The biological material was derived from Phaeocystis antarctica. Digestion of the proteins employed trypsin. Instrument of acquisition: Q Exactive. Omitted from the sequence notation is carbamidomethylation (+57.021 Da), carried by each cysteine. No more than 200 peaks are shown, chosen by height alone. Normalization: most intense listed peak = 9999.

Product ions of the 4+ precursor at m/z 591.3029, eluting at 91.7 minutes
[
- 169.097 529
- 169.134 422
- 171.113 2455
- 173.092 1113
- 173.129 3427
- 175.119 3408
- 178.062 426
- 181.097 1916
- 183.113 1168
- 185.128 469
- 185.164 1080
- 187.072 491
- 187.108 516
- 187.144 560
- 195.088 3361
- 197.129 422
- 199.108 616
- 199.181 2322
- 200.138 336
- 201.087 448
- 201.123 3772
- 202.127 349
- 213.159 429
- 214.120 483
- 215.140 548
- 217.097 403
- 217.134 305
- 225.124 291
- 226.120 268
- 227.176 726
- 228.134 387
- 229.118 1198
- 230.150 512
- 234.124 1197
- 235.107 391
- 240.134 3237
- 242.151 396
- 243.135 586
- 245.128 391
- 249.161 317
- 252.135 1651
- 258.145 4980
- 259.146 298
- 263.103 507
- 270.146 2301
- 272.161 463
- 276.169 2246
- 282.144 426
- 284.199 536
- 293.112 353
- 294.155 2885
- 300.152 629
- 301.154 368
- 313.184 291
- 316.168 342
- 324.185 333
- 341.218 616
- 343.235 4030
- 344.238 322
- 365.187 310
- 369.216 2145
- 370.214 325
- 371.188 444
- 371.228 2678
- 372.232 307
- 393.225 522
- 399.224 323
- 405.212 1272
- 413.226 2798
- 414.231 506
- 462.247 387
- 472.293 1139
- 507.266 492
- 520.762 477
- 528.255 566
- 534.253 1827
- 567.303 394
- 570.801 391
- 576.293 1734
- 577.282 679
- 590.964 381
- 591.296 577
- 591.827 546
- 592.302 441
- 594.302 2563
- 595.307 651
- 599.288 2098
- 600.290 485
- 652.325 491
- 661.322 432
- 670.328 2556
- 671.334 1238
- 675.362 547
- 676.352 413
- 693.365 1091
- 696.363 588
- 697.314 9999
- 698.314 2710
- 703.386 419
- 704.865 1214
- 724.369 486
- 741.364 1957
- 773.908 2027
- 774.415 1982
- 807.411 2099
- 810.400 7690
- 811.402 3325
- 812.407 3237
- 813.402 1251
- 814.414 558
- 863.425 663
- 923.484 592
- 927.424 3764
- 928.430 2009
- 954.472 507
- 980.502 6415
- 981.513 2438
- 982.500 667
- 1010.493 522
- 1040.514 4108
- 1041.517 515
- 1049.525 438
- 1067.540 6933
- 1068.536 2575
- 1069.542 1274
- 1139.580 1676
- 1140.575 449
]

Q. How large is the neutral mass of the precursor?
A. By the relation M = (m/z − 1.00728) × 4, M is 2361.182 Da.

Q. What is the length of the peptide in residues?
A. The peptide is 23 residues long.

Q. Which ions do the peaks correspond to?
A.
175.119  y1
276.169  y2
413.226  y3
528.255  y4
599.288  y5
300.152  y5^2
670.328  y6
741.364  y7
371.188  y7^2
927.424  y9
1040.514  y10
520.762  y10^2
1139.580  y11
704.865  y14^2
195.088  b2
294.155  b3
393.225  b4
507.266  b5
594.302  b6
693.365  b7
807.411  b8
954.472  b9
652.325  y6-H2O
696.363  y14-NH3^2
245.128  b5-H2O^2
576.293  b6-H2O
577.282  b6-NH3
675.362  b7-H2O
676.352  b7-NH3
214.120  internal AAA
252.135  internal PTA-H2O
270.146  internal PTA
272.161  internal TAV
284.199  internal AVL
313.184  internal VVN
369.216  internal PTAV
399.224  internal AVLD
414.231  y3 M+1
595.307  b6 M+1
600.290  y5 M+1
671.334  y6 M+1
928.430  y9 M+1
1041.517  y10 M+1
1140.575  y11 M+1

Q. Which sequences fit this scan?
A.
1) GHVVNSVNFPTAVLDAAAADHTR - 0.99